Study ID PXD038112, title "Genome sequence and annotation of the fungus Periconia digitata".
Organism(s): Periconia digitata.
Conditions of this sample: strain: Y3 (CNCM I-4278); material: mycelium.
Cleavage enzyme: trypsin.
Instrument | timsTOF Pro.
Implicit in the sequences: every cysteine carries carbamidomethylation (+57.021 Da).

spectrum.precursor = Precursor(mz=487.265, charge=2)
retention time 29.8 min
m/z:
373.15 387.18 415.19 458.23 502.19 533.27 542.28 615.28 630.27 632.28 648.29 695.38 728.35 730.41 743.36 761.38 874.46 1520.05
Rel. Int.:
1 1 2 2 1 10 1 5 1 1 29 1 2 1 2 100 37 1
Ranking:
- VLLDWAEK (near certain, 99%)
Modified residues: none; Calculated monoisotopic mass: 972.5280 Da; Share of listed intensity explained: 90%; Bond coverage: 4 of 7; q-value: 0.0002; Order not shown by the fragments: W5-K8
Annotation:
502.19	int. DWAE
533.27	y4
648.29	y5
743.36	y6-18
761.38	y6
874.46	y7